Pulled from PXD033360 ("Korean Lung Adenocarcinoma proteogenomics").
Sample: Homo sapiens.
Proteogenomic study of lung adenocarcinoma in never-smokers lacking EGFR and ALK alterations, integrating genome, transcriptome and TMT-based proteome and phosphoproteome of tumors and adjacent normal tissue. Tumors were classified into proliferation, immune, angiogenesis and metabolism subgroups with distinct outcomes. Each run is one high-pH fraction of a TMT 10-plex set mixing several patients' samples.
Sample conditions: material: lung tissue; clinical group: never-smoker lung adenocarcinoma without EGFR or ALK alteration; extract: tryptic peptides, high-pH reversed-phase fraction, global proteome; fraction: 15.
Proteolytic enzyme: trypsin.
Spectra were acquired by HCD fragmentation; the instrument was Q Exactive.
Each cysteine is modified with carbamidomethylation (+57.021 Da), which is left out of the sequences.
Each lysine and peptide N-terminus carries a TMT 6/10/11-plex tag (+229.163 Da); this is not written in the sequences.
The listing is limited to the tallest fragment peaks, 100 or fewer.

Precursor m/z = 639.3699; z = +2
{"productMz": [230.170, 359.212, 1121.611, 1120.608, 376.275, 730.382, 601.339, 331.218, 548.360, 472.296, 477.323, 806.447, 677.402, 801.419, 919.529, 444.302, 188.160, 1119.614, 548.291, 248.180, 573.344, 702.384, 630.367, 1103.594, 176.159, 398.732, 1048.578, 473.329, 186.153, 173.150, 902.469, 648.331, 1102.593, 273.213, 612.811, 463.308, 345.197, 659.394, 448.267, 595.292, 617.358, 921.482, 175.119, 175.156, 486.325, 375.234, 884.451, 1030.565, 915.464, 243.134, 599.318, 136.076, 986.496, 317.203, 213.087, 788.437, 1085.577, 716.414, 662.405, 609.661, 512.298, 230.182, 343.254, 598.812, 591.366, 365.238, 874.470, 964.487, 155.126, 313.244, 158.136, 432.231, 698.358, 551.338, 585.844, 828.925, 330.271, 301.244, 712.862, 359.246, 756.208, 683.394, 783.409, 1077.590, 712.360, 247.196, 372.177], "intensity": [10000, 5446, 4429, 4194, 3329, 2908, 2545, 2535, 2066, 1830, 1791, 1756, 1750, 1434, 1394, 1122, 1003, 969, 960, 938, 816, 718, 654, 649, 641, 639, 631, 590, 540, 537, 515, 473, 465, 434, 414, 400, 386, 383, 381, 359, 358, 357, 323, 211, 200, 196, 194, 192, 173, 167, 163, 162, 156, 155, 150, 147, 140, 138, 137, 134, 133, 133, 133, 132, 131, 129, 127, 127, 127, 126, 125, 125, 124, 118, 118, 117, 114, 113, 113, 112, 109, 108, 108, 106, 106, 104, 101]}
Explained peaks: y(1)+ +K at 376.275, y(2)+ +T at 477.323, y(3)+ +A at 548.360, y(4)+ +E at 677.402, y(5)+ +E at 806.447, y(6)+ +L at 919.529, b(1)+ +E at 359.212, b(2)+ +L at 472.296, b(3)+ +E at 601.339, b(4)+ +E at 730.382, b(5)+ +A at 801.419, b(6)+ +T at 902.469, y(1)-NH3+ at 359.246, y(4)-H2O+ at 659.394, y(5)-H2O+ at 788.437, b(5)-H2O+ at 783.409, b(6)-H2O+ at 884.451, a(1)+ at 331.218, a(2)+ at 444.302, a(3)+ at 573.344, a(4)+ at 702.384, a(6)+ at 874.470, parent-H2O++ at 630.367, int(LE) at 243.134, int(LEE) at 372.177, cleaved tag at 230.170
Top candidate: ELEEATK
Reliability: 75%
Also possible: EIEEATK [25%]
The I/L forms fit the peaks equally well.
Precursor neutral mass: 1276.725 Da